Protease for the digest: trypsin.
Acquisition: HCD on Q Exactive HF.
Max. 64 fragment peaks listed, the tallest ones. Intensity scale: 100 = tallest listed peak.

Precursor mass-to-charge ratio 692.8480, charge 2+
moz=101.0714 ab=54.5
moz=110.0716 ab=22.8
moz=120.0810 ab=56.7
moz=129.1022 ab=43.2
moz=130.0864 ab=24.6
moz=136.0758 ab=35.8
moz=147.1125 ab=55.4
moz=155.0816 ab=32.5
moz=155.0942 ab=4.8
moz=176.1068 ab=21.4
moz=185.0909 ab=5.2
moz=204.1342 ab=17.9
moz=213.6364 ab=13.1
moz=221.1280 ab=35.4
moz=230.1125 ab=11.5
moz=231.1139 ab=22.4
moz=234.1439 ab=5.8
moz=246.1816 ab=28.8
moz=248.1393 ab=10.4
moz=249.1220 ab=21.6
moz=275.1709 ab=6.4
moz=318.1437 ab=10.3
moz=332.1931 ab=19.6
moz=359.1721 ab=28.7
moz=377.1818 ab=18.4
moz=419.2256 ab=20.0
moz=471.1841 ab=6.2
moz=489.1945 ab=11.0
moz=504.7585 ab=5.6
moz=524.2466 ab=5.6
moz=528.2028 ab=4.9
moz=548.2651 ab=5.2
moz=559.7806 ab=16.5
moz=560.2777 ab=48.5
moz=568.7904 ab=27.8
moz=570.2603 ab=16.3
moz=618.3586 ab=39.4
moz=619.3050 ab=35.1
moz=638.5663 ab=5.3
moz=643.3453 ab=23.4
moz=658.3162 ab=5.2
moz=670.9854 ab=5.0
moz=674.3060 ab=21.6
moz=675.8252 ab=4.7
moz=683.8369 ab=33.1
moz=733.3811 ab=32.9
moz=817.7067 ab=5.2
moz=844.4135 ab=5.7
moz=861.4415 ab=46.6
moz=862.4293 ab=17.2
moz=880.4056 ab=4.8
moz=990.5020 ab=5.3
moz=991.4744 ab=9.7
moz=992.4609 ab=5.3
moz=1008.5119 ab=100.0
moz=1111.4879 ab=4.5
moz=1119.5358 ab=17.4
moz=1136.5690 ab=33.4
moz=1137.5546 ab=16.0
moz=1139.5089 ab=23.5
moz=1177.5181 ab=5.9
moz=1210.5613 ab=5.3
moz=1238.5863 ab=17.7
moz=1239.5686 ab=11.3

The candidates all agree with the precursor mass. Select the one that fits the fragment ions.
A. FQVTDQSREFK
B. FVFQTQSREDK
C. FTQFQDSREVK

Answer: C (FTQFQDSREVK). b and y ions matched: 3 for A, 4 for B and 16 for C.

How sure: 0.99
Fragment assignments: 147.1125 [y1], 246.1816 [y2], 618.3586 [y5], 733.3811 [y6], 861.4415 [y7], 1008.5119 [y8], 504.7585 [y8^2], 1136.5690 [y9], 568.7904 [y9^2], 619.3050 [y10^2], 249.1220 [b2], 377.1818 [b3], 524.2466 [b4], 1139.5089 [b9], 570.2603 [b9^2], 1238.5863 [b10], 129.1022 [y1-H2O], 130.0864 [y1-NH3], 844.4135 [y7-NH3], 990.5020 [y8-H2O], 991.4744 [y8-NH3], 1119.5358 [y9-NH3], 559.7806 [y9-H2O^2], 560.2777 [y9-NH3^2], 231.1139 [b2-H2O], 359.1721 [b3-H2O], 992.4609 [b8-H2O], 221.1280 [a2], 683.8369 [prec-H2O^2], 230.1125 [internal TQ], 101.0714 [immonium Q], 120.0810 [immonium F]